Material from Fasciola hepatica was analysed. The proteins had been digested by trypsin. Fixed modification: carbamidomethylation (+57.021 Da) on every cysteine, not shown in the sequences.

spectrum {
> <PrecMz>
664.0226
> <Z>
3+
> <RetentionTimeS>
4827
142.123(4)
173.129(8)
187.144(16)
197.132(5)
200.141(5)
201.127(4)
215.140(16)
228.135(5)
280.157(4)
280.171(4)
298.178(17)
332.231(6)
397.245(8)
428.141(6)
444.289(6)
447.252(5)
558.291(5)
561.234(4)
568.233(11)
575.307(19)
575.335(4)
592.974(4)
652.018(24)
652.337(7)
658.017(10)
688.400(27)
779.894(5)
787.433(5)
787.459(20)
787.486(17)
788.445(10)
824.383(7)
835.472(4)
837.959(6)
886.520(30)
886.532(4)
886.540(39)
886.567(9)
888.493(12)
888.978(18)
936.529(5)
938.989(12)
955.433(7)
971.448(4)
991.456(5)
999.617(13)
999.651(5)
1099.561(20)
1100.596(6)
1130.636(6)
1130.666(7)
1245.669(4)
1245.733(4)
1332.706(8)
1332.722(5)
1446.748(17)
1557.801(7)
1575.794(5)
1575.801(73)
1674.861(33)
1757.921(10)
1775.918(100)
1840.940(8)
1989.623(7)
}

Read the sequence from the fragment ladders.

The neutral mass of the precursor (m/z 664.0226, 3+) is 1989.046 Da.

y-ion ladder, read starting at the C-terminus, from H2O plus a proton (19.018):
y ion 332.231: +313.213 = a gap that this step does not resolve
y ion 447.252: +115.021 = D
y ion 575.307: +128.055 = Q
y ion 688.400: +113.093 = L/I
y ion 787.459: +99.059 = V
y ion 886.532: +99.073 = V
y ion 999.617: +113.085 = L/I
y ion 1130.666: +131.049 = M
y ion 1332.722: +202.056 = maybe D + S; order not shown
y ion 1446.748: +114.026 = N
y ion 1575.801: +129.053 = E
y ion 1674.861: +99.060 = V
y ion 1775.918: +101.057 = T
Intact peptide (MH+) less the final y ion: 214.14 = maybe L/I + T; order not shown

b series, N-terminal residue first, counted from a proton (1.007):
b2 215.140: +214.133 = maybe L/I + T; order not shown
b ion 991.456: +776.316 = a gap that this step does not resolve

Sequence with mass gaps: [gap 214.133]TVEN[gap 202.056]MLVVLQD[gap 313.213]. L is written for L/I.

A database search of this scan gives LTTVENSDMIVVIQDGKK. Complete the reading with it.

LT weighs 214.132, for the gap of 214.133.
SD weighs 202.059, for the gap of 202.056.
GKK weighs 313.211, for the gap of 313.213.
Whole peptide: calculated 1989.045 Da, measured 1989.046.

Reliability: 0.99
Identified fragments: 332.231 = y3 | 447.252 = y4 | 575.307 = y5 | 688.400 = y6 | 787.459 = y7 | 886.532 = y8 | 999.617 = y9 | 1130.666 = y10 | 1245.669 = y11 | 1332.722 = y12 | 1446.748 = y13 | 1575.801 = y14 | 1674.861 = y15 | 1775.918 = y16 | 938.989 = y17++ | 215.140 = b2 | 991.456 = b9 | 558.291 = y5-NH3 | 1557.801 = y14-H2O | 779.894 = y14-NH3++ | 1757.921 = y16-H2O | 197.132 = b2-H2O | 298.178 = b3-H2O | 397.245 = b4-H2O | 187.144 = a2 | 658.017 = prec-H2O+++